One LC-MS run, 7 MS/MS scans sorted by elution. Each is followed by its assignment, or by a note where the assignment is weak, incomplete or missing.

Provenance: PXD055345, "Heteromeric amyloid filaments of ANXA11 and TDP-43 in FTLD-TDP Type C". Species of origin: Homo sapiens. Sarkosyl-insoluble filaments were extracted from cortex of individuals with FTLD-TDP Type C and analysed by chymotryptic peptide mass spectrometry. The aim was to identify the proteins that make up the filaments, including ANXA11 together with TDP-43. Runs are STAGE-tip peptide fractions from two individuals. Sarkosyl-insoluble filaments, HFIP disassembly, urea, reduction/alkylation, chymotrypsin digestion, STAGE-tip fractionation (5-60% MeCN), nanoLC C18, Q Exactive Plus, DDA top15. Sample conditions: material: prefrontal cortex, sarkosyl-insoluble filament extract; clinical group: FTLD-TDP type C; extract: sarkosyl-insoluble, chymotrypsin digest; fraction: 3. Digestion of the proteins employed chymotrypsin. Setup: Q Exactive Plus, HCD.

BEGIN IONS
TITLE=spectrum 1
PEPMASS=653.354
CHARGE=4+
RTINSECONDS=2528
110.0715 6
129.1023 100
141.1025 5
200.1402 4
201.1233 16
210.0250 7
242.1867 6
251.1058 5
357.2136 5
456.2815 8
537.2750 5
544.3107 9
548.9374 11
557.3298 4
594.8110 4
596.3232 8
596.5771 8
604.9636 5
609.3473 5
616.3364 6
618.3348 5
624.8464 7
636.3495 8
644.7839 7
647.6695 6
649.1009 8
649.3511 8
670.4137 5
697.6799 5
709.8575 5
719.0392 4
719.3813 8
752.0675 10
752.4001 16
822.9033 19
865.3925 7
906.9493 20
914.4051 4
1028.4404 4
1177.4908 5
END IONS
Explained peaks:
ion	m/z
y2 +TM	251.1058
y10++	594.8110
y12++ +TE	709.8575
y14++ +PE	822.9033
y14+++	548.9374
y16++ +PA	906.9493
y16+++	604.9636
y17+++ +K	647.6695
y19+++ +TI	719.0392
y20+++ +V	752.0675
y21++++ +K	596.3232
b3 +DLK	357.2136
b4 +V	456.2815
b5 +T	557.3298
b6 +I	670.4137
a2	201.1233
p-NH3++++	649.1009
y21++++ iso1	596.5771
p-NH3++++ iso1	649.3511
y20+++ iso1	752.4001
Peptide: DLKVTIKPAPETEKRPQDAKNTM
ID confidence: very likely, 90%
Theoretical neutral mass: 2609.3847 Da
Protein's organism: Homo sapiens
Specificity: one end was not made by the enzyme
Stretches of unproven order: D1-L2, P8-A9, P10-E11, T12-E13, K14-N21, T22-M23

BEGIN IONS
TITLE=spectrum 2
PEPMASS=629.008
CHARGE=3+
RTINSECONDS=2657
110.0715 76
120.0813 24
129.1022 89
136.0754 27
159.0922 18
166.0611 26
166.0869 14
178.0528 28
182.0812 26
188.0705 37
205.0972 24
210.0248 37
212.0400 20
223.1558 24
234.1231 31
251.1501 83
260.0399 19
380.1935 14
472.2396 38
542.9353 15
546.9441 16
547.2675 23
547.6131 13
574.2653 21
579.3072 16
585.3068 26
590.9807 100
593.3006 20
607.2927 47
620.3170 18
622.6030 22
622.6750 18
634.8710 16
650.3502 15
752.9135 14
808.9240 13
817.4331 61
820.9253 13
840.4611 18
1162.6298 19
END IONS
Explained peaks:
ion	m/z
y4	472.2396
y13++	752.9135
y14++ +E	817.4331
y15+++ +H	590.9807
b2 +LH	251.1501
b3 +E	380.1935
y14-NH3++	808.9240
a2	223.1558
p-H2O+++	622.6750
H immonium	110.0715
Peptide: LHENGIVHRDLKPENL at M+1
ID confidence: toss-up, 60%

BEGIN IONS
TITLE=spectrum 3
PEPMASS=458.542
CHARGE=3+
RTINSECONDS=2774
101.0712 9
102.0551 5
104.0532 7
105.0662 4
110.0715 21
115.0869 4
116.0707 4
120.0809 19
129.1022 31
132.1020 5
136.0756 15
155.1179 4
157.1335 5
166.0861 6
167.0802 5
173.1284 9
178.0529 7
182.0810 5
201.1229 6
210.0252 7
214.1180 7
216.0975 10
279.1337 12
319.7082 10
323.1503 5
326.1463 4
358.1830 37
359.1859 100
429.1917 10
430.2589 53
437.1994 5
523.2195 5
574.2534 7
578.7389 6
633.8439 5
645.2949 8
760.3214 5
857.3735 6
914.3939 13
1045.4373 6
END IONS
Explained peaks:
ion	m/z
y3 +MRM	437.1994
y4 +H	574.2534
y5 +A	645.2949
y5++	323.1503
y6 +D	760.3214
y7 +P	857.3735
y7++	429.1917
y8 +G	914.3939
y9 +M	1045.4373
y9++	523.2195
b2 +LS	201.1229
y10-NH3++	578.7389
a2	173.1284
Q immonium	101.0712
M immonium	104.0532
H immonium	110.0715
Peptide: LSQMGPDAHMRM
ID confidence: near certain, 99%
Theoretical neutral mass: 1372.6050 Da
Protein's organism: Homo sapiens
Specificity: one end was not made by the enzyme
Stretches of unproven order: L1-S2, M10-M12

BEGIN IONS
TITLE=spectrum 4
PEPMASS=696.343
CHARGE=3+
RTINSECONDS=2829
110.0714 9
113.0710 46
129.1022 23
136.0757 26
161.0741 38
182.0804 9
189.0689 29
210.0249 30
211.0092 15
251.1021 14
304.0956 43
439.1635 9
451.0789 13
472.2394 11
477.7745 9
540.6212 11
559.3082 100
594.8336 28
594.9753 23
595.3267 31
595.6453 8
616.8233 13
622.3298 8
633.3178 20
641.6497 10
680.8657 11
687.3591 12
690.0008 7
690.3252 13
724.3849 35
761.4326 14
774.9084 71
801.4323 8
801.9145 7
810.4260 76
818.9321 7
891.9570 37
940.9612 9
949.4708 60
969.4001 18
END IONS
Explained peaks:
ion	m/z
y1 +Y	182.0804
y7	761.4326
y10++ +ARE	559.3082
y11++ +D	616.8233
y12++ +K	680.8657
y13++ +S	724.3849
y14++ +T	774.9084
y15++ +A	810.4260
y16++ +Y	891.9570
y16+++	594.9753
y17++ +D	949.4708
y17+++	633.3178
b2 +GM	189.0689
b3 +D	304.0956
b9	969.4001
y15-NH3++	801.9145
y17-NH3++	940.9612
a2	161.0741
p-H2O+++	690.0008
p-NH3+++	690.3252
Y immonium	136.0757
Peptide: GMDYATSKDAREPVVGARY at M+1
ID confidence: near certain, 99%
Theoretical neutral mass: 2084.9949 Da
Protein's organism: Homo sapiens
Stretches of unproven order: G1-M2, A10-E12, P13-R18

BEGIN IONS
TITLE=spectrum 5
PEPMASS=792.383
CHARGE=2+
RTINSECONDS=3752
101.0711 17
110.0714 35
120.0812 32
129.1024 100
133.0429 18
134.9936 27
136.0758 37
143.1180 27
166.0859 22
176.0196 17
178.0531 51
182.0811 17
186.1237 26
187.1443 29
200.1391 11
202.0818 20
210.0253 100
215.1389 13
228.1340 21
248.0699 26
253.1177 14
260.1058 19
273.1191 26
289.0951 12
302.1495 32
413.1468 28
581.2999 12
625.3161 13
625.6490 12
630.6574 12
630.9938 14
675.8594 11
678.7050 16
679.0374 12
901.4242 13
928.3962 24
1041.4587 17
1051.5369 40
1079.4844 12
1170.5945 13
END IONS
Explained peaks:
ion	m/z
y1 +F	166.0859
y2 +S	253.1177
y3 +C[Carbamidomethyl]	413.1468
b3 +GIG	228.1340
a2	143.1180
a3	200.1391
Q immonium	101.0711
F immonium	120.0812
C(cam) immonium	133.0429
Peptide: GIGKQGLQC[Carbamidomethyl]QVC[Carbamidomethyl]SF at M+2
ID confidence: toss-up, 60%

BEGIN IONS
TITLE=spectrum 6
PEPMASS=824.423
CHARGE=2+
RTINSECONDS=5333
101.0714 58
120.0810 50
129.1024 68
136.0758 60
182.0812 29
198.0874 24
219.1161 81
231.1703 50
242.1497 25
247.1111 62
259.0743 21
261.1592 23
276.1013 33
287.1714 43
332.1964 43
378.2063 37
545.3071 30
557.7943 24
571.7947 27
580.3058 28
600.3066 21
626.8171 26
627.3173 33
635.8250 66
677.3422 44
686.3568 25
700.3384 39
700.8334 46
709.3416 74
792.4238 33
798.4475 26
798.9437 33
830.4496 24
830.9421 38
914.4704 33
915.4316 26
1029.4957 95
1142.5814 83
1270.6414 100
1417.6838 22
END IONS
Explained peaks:
ion	m/z
y2 +VL	231.1703
y3 +M[Oxidation]	378.2063
b7	686.3568
b9 +ID	914.4704
b10 +D	1029.4957
b11 +L	1142.5814
b11++	571.7947
b12 +Q	1270.6414
b12++	635.8250
b13 +M[Oxidation]	1417.6838
b13++	709.3416
b3-H2O	198.0874
b12-H2O++	626.8171
b13-H2O++	700.3384
b13-NH3++	700.8334
p-CH4SO++	792.4238
internal-M[Oxidation]V-CO	219.1161
internal-LQ	242.1497
internal-M[Oxidation]V	247.1111
internal-QM[Oxidation]	276.1013
Q immonium	101.0714
b12-H2O++ iso1	627.3173
Peptide: ASGVNTRIDDLQM[Oxidation]VL
ID confidence: very likely, 90%
Theoretical neutral mass: 1646.8298 Da
Protein's organism: Homo sapiens
Specificity: one end was not made by the enzyme
Stretches of unproven order: A1-R7, I8-D9, V14-L15

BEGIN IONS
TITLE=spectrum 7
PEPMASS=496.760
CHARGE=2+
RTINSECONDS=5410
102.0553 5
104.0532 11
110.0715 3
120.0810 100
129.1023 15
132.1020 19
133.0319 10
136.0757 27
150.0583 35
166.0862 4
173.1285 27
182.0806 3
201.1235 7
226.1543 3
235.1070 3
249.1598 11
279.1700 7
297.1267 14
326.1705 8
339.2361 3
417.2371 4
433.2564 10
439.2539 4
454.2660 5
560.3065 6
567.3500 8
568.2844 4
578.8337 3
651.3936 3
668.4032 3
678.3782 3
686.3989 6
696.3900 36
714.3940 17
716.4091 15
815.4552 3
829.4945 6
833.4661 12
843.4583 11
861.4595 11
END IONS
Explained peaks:
ion	m/z
y1 +M	150.0583
y2 +F	297.1267
b2 +KP	226.1543
b3 +L	339.2361
b4 +D	454.2660
b5 +I	567.3500
b6 +E	696.3900
b7 +F	843.4583
b6-H2O	678.3782
internal-PLD	326.1705
internal-PLDI	439.2539
E immonium	102.0553
M immonium	104.0532
F immonium	120.0810
Peptide: KPLDIEFM
ID confidence: near certain, 99%
Theoretical neutral mass: 991.5049 Da
Protein's organism: Homo sapiens
Specificity: one end was not made by the enzyme
Stretches of unproven order: K1-P2